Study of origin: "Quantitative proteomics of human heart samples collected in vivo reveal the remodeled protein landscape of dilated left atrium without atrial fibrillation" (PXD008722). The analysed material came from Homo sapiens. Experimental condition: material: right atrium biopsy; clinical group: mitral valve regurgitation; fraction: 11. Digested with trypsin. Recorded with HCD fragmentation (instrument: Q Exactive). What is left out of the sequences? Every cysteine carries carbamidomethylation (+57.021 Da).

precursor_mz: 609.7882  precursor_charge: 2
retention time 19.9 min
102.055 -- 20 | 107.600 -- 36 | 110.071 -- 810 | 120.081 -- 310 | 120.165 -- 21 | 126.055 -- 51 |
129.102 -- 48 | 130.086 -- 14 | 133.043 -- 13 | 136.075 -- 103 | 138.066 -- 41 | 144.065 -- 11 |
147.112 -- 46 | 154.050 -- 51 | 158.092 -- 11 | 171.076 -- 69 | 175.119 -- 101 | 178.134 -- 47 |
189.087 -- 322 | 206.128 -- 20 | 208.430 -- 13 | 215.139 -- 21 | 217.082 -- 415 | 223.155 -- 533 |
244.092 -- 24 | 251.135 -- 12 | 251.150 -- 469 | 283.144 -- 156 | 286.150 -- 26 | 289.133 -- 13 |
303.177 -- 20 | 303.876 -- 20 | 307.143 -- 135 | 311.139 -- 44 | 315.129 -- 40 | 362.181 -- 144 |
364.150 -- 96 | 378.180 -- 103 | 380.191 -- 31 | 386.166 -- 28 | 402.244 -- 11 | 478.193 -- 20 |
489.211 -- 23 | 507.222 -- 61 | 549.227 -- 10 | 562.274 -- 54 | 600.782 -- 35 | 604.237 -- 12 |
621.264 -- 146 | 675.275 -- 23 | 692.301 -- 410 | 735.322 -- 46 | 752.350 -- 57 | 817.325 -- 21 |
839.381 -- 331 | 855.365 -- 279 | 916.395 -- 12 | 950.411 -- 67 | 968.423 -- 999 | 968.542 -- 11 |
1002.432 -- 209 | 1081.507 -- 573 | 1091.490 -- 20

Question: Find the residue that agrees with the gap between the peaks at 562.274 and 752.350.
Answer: Measured gap 190.076 versus residue mass 190.074: a match to tryptophan (W) with oxidation to kynurenine.

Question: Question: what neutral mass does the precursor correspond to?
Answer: Mass (neutral) 1217.562 Da, computed as (m/z − 1.00728) × 2.

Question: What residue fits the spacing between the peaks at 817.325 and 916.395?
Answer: Observed 99.070, residue mass 99.068, matched to valine (V).

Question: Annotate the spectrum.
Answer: 175.119: y1 +R, 303.177: y2 +Q, 402.244: y3 +V, 562.274: y4 +C, 752.350: y5 +W(kyn), 839.381: y6 +S, 968.423: y7 +E, 1081.507: y8 +L, 251.150: b2 +HL, 380.191: b3 +E, 817.325: b6 +SW(kyn)C, 916.395: b7 +V, 158.092: y1-NH3, 286.150: y2-NH3, 735.322: y5-NH3, 950.411: y7-H2O, 362.181: b3-H2O, 223.155: a2, 600.782: prec-H2O++, 189.087: int ES-CO, 217.082: int ES, 102.055: imm(E), 110.071: imm(H), 133.043: imm(C(cam))

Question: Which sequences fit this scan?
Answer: {"HLESW(kyn)CVQR": 0.90}

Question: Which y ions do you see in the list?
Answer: y1, y2, y3, y4, y5, y6, y7 and y8.

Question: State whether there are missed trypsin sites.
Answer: Zero missed sites.